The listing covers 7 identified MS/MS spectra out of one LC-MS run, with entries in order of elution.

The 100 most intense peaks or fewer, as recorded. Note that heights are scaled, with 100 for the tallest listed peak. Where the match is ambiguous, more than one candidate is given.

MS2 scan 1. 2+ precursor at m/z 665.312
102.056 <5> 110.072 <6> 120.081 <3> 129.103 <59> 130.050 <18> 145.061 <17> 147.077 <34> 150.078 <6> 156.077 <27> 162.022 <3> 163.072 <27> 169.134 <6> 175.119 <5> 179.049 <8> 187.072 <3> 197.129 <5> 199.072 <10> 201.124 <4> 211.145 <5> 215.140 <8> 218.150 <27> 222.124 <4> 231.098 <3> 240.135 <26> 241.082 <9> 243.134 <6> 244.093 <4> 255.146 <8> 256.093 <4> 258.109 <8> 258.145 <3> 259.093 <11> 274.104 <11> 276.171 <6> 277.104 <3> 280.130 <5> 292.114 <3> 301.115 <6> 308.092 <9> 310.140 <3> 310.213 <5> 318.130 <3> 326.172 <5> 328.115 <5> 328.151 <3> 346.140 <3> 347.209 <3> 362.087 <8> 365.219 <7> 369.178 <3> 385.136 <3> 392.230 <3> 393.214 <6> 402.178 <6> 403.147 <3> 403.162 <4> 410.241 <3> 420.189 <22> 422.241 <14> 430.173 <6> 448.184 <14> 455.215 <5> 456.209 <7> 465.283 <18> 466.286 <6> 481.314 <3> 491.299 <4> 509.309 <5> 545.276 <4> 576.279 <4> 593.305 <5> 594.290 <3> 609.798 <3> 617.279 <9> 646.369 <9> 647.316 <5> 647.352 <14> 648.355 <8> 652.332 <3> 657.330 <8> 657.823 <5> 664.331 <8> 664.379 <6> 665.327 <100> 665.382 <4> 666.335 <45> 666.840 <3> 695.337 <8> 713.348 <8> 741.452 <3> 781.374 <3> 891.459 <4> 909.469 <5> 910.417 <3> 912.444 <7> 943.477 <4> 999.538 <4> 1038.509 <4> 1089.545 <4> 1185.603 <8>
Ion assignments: [(163.07, "y_2 +SG"), (292.11, "y_3 +E"), (617.28, "y_6 +PVE"), (258.15, "b_2 +EK"), (713.35, "b_6"), (909.47, "b_8 +PV"), (1038.51, "b_9 +E"), (145.06, "y_2-H2O"), (274.10, "y_3-H2O"), (403.15, "y_4-H2O"), (240.14, "b_2-H2O"), (695.34, "b_6-H2O"), (891.46, "b_8-H2O"), (102.06, "a_1")]
Rank 1: EKPTEQPVEESG [0.90]
Modified residues: none
Backbone bonds with an ion: 5 of 11
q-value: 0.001
Organism: Mus musculus
Precursor neutral mass: 1328.609 Da

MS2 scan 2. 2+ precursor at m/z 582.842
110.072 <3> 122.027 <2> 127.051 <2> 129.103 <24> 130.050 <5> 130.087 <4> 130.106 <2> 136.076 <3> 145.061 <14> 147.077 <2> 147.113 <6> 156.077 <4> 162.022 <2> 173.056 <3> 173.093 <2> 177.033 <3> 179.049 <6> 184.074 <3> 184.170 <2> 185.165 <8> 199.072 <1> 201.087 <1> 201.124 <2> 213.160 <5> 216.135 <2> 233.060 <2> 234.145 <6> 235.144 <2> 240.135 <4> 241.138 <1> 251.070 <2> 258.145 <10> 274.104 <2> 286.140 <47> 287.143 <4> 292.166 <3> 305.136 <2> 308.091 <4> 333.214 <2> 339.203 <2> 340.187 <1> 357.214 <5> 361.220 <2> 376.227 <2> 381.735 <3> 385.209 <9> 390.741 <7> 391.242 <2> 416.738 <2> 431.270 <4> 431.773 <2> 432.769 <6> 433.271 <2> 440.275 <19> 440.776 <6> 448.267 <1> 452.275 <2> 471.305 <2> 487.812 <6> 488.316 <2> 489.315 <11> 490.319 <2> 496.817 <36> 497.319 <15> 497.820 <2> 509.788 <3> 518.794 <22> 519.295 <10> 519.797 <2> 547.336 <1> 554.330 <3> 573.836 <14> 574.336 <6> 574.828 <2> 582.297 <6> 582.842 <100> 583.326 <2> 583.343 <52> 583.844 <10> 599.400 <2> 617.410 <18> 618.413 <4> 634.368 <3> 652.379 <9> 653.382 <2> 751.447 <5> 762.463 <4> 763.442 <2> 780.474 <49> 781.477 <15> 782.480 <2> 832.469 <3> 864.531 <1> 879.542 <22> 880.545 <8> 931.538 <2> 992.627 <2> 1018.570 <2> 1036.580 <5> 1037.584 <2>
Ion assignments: [(147.11, "y_1 +K"), (234.15, "y_2 +S"), (333.21, "y_3 +V"), (489.32, "y_4 +R"), (617.41, "y_5 +K"), (780.47, "y_6 +Y"), (390.74, "y_6++"), (879.54, "y_7 +V"), (440.28, "y_7++"), (992.63, "y_8 +I"), (496.82, "y_8++"), (554.33, "y_9++ +D"), (173.06, "b_2 +GD"), (286.14, "b_3 +I"), (385.21, "b_4 +V"), (832.47, "b_7 +YKR"), (416.74, "b_7++"), (931.54, "b_8 +V"), (1018.57, "b_9 +S"), (509.79, "b_9++"), (129.10, "y_1-H2O"), (130.09, "y_1-NH3"), (216.14, "y_2-H2O"), (471.31, "y_4-H2O"), (599.40, "y_5-H2O"), (762.46, "y_6-H2O"), (763.44, "y_6-NH3"), (381.74, "y_6-H2O++"), (431.27, "y_7-H2O++"), (487.81, "y_8-H2O++"), (145.06, "a_2"), (258.15, "a_3"), (357.21, "a_4"), (573.84, "parent-H2O++"), (582.84, "parent++"), (185.17, "int. IV-CO"), (213.16, "int. IV"), (292.17, "int. YK"), (448.27, "int. YKR"), (547.34, "int. VYKR"), (136.08, "imm(Y)"), (130.11, "y_1-H2O iso1"), (287.14, "b_3 iso1"), (391.24, "y_6++ iso1"), (431.77, "y_7-H2O++ iso1"), (440.78, "y_7++ iso1"), (488.32, "y_8-H2O++ iso1"), (490.32, "y_4 iso1"), (497.32, "y_8++ iso1"), (497.82, "y_8++ iso2"), (574.34, "parent-H2O++ iso1"), (583.34, "parent++ iso1"), (583.84, "parent++ iso2"), (618.41, "y_5 iso1"), (781.48, "y_6 iso1"), (782.48, "y_6 iso2"), (880.55, "y_7 iso1")]
Rank 1: GDIVYKRVSK [0.99]
Modified residues: none
Backbone bonds with an ion: 9 of 9
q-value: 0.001
Organism: Mus musculus
Precursor neutral mass: 1163.669 Da

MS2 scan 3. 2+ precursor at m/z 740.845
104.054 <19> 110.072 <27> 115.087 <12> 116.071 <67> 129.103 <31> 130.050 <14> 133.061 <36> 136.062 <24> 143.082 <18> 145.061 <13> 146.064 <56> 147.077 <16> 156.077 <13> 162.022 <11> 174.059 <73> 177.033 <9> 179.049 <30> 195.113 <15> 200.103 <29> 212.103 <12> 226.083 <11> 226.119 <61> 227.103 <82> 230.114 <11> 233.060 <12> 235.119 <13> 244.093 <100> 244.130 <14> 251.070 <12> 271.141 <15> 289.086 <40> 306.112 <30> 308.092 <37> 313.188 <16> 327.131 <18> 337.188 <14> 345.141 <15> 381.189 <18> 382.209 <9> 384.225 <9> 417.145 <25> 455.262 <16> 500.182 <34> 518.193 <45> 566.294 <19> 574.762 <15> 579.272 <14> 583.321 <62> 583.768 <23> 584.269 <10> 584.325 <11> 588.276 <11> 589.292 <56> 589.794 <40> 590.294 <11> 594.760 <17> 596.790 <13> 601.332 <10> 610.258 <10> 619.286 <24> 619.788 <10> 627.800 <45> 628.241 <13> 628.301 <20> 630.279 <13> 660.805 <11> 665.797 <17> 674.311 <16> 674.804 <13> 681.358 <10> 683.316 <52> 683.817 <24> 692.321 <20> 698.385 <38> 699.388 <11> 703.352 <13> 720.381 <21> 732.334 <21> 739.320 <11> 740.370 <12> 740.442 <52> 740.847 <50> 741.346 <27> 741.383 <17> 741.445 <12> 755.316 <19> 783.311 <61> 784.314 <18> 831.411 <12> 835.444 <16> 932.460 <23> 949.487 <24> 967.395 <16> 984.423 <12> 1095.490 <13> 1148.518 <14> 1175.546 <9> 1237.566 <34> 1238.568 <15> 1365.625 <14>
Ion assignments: [(116.07, "y_1 +P"), (244.13, "y_2 +Q"), (601.33, "y_6"), (698.39, "y_7 +P"), (835.44, "y_8 +H"), (174.06, "b_1 +[Acetyl]-M"), (289.09, "b_2 +D"), (417.15, "b_3 +Q"), (518.19, "b_4 +T"), (783.31, "b_6 +QH"), (967.40, "b_8 +PS"), (1095.49, "b_9 +K"), (583.77, "b_10++ +A"), (1237.57, "b_11 +A"), (619.29, "b_11++"), (1365.63, "b_12 +Q"), (683.32, "b_12++"), (226.12, "y_2-H2O"), (227.10, "y_2-NH3"), (583.32, "y_6-H2O"), (681.36, "y_7-NH3"), (500.18, "b_4-H2O"), (628.24, "b_5-H2O"), (1148.52, "b_10-H2O"), (574.76, "b_10-H2O++"), (674.31, "b_12-H2O++"), (674.80, "b_12-NH3++"), (146.06, "a_1"), (755.32, "a_6"), (732.33, "parent-NH3++"), (740.85, "parent++"), (115.09, "int. AA-CO"), (143.08, "int. AA"), (200.10, "int. AQ"), (212.10, "int. QT-H2O"), (230.11, "int. QT"), (235.12, "int. HP"), (244.09, "int. DQ"), (271.14, "int. AAQ"), (313.19, "int. PSK"), (327.13, "int. DQT-H2O"), (345.14, "int. DQT"), (384.23, "int. PSKA"), (455.26, "int. PSKAA"), (104.05, "imm(M)"), (110.07, "imm(H)"), (584.27, "b_10++ iso1"), (584.33, "y_6-H2O iso1"), (619.79, "b_11++ iso1"), (683.82, "b_12++ iso1"), (699.39, "y_7 iso1"), (741.35, "parent++ iso1"), (784.31, "b_6 iso1"), (1238.57, "b_11 iso1")]
Rank 1: [Acetyl]-MDQTQHPSKAAQP [0.99]
Modified residues: acetylation on the N-terminus
Backbone bonds with an ion: 12 of 12
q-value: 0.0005
Organism: Mus musculus
Precursor neutral mass: 1479.675 Da

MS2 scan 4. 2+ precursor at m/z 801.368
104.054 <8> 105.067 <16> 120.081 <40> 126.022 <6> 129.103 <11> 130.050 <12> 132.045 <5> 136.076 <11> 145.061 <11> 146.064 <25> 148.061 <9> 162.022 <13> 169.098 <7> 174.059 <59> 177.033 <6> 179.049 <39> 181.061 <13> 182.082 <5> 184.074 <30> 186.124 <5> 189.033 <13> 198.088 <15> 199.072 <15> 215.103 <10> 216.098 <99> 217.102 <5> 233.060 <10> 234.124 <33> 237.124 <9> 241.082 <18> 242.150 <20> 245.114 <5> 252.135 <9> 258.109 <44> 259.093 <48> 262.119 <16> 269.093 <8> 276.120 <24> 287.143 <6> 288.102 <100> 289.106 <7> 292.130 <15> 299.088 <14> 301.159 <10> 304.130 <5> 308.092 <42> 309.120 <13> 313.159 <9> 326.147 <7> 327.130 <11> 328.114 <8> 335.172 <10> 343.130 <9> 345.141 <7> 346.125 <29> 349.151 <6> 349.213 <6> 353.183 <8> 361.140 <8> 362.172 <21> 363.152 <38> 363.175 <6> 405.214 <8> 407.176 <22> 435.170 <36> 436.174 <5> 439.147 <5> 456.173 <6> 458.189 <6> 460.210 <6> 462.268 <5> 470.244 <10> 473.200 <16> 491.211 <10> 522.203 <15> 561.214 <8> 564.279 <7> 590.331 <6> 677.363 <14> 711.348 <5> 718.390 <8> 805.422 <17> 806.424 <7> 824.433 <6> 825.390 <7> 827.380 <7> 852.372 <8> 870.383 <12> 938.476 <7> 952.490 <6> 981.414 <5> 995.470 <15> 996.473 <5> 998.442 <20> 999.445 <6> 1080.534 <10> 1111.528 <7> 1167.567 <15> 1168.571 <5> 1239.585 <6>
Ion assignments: [(148.06, "y_1 +E"), (276.12, "y_2 +Q"), (363.15, "y_3 +S"), (491.21, "y_4 +Q"), (1080.53, "y_9"), (1167.57, "y_10 +S"), (174.06, "b_1 +[Acetyl]-M"), (288.10, "b_2 +N"), (435.17, "b_3 +F"), (522.20, "b_4 +S"), (870.38, "b_7 +GKY"), (998.44, "b_8 +Q"), (1111.53, "b_9 +L"), (1239.59, "b_10 +Q"), (130.05, "y_1-H2O"), (258.11, "y_2-H2O"), (259.09, "y_2-NH3"), (345.14, "y_3-H2O"), (346.13, "y_3-NH3"), (473.20, "y_4-H2O"), (561.21, "b_5-H2O"), (852.37, "b_7-H2O"), (981.41, "b_8-NH3"), (146.06, "a_1"), (407.18, "a_3"), (145.06, "int. SG"), (186.12, "int. GK"), (198.09, "int. QS-H2O"), (216.10, "int. QS"), (234.12, "int. NF-CO"), (242.15, "int. QL"), (262.12, "int. NF"), (292.13, "int. YQ"), (349.15, "int. NFS"), (405.21, "int. YQL"), (104.05, "imm(M)"), (120.08, "imm(F)"), (136.08, "imm(Y)"), (217.10, "int. QS iso1"), (289.11, "b_2 iso1"), (436.17, "b_3 iso1"), (999.45, "b_8 iso1"), (1168.57, "y_10 iso1")]
Rank 1: [Acetyl]-MNFSGKYQLQSQE [0.99]
Modified residues: acetylation on the N-terminus
Backbone bonds with an ion: 10 of 12
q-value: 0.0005
Organism: Mus musculus
Precursor neutral mass: 1600.721 Da

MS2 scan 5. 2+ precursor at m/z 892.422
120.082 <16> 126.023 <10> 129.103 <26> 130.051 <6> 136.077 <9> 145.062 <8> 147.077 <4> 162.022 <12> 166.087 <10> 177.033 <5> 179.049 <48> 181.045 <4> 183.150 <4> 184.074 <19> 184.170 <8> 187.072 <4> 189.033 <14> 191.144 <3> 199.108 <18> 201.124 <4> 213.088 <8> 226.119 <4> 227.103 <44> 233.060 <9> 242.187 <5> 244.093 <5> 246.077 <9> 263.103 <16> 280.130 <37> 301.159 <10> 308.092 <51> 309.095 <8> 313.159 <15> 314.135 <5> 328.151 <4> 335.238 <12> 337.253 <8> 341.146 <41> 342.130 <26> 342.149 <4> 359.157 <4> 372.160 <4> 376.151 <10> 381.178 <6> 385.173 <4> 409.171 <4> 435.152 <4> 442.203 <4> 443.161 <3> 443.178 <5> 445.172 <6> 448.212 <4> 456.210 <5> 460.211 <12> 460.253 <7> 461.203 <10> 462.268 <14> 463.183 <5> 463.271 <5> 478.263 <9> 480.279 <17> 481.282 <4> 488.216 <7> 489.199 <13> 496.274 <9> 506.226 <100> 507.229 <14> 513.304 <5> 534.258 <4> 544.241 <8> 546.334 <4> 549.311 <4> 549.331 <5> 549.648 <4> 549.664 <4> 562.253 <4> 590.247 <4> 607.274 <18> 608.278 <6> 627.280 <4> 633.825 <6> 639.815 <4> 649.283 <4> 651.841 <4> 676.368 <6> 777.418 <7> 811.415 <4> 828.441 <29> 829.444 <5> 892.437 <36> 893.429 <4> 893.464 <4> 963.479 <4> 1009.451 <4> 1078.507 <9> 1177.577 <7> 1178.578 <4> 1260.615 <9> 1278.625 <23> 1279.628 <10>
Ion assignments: [(166.09, "y_1 +F"), (280.13, "y_2 +N"), (409.17, "y_3 +E"), (506.23, "y_4 +P"), (607.27, "y_5 +T"), (513.30, "b_5"), (676.37, "b_6 +Y"), (777.42, "b_7 +T"), (963.48, "b_9 +GE"), (1078.51, "b_10 +D"), (1177.58, "b_11 +V"), (1278.63, "b_12 +T"), (639.82, "b_12++"), (263.10, "y_2-NH3"), (488.22, "y_4-H2O"), (489.20, "y_4-NH3"), (590.25, "y_5-NH3"), (496.27, "b_5-NH3"), (1260.62, "b_12-H2O"), (129.10, "a_2"), (242.19, "a_3"), (328.15, "int. TPE"), (341.15, "int. PEN"), (120.08, "imm(F)"), (136.08, "imm(Y)"), (342.15, "int. PEN iso1"), (507.23, "y_4 iso1"), (608.28, "y_5 iso1"), (1178.58, "b_11 iso1"), (1279.63, "b_12 iso1")]
Rank 1: GVLKDYTGEDVTPENF [0.99]
Modified residues: none
Backbone bonds with an ion: 10 of 15
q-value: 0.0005
Organism: Mus musculus
Precursor neutral mass: 1782.829 Da

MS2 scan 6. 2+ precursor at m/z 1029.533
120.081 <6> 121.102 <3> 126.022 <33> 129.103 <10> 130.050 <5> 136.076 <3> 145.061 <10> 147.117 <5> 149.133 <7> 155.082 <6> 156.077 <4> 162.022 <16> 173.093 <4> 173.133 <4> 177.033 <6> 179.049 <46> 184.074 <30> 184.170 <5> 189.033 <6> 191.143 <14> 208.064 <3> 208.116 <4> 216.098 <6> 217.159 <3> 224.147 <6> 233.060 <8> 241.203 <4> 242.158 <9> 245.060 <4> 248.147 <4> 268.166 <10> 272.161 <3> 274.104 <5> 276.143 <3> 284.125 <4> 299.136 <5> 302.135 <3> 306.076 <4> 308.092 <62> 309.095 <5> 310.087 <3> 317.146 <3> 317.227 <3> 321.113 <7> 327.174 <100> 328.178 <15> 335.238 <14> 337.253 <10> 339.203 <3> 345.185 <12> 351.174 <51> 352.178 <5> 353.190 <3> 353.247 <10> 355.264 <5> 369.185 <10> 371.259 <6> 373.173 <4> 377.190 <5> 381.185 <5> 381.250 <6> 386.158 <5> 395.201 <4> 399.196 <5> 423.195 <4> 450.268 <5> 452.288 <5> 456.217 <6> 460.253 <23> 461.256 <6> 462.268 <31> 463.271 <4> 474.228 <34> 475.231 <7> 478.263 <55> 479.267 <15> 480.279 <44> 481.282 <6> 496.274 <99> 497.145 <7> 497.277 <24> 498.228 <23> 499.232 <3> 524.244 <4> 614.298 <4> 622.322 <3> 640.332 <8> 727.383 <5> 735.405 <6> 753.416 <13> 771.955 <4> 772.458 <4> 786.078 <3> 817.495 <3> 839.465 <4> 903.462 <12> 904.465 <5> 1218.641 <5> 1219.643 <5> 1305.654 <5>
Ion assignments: [(903.46, "y_10"), (1305.65, "y_14"), (173.09, "b_2 +AT"), (302.14, "b_3 +E"), (373.17, "b_4 +A"), (640.33, "b_7 +PGL"), (753.42, "b_8 +I"), (272.16, "y_3-H2O"), (839.47, "y_10-CH4SO"), (155.08, "b_2-H2O"), (284.13, "b_3-H2O"), (622.32, "b_7-H2O"), (735.41, "b_8-H2O"), (120.08, "imm(F)"), (904.47, "y_10 iso1")]
Rank 1: ATEAPGLIPSFAPGVGM[Oxidation]GVLGT [0.90]
Modified residues: oxidation on M17
Backbone bonds with an ion: 6 of 21
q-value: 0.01
Organism: Mus musculus
Precursor neutral mass: 2057.051 Da

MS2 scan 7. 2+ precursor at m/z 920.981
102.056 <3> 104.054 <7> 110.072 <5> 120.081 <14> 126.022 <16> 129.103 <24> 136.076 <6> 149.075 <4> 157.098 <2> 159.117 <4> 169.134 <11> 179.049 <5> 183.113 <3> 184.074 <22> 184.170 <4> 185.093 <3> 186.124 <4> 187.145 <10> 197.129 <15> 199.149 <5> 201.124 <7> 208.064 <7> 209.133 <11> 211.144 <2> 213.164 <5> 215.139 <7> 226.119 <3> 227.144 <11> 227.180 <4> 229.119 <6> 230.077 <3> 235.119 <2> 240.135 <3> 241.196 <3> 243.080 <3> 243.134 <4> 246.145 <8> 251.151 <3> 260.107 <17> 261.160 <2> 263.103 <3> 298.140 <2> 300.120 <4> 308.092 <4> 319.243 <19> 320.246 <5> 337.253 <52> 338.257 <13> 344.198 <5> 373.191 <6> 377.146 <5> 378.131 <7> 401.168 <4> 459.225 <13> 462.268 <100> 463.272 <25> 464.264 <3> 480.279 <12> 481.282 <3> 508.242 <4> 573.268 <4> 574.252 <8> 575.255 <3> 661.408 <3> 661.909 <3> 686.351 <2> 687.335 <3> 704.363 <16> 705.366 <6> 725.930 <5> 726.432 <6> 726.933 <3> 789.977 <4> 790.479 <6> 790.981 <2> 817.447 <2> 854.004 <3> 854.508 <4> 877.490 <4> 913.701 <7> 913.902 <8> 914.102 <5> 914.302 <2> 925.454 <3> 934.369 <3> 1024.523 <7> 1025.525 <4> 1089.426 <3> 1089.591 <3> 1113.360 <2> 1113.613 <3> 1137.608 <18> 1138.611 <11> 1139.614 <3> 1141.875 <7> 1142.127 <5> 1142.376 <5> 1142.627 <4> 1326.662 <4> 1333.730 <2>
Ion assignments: [(246.15, "y_2 +NL"), (508.24, "y_4 +FD"), (704.36, "y_6 +PV"), (817.45, "y_7 +L"), (925.45, "b_8"), (1024.52, "b_9 +V"), (1137.61, "b_10 +L"), (1333.73, "b_12 +PV"), (229.12, "y_2-NH3"), (686.35, "y_6-H2O"), (687.34, "y_6-NH3"), (110.07, "imm(H)"), (120.08, "imm(F)"), (136.08, "imm(Y)"), (705.37, "y_6 iso1"), (1025.53, "b_9 iso1"), (1138.61, "b_10 iso1"), (1139.61, "b_10 iso2")]
Rank 1: YPHISVNNVLPVFDNL [0.90]
Modified residues: none
Backbone bonds with an ion: 5 of 15
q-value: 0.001
Precursor neutral mass: 1839.947 Da

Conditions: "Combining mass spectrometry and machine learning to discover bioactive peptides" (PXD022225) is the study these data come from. Biological source: Mus musculus. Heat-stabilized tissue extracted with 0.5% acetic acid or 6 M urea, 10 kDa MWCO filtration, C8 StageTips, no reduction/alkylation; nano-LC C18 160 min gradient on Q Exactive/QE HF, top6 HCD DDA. Recorded for this sample: material: liver; strain: C57BL/KS; genotype: Lepr db/+; health: lean control; time: age 15 weeks. Enzyme: none (no digestion step). The experiment used HCD for fragmentation.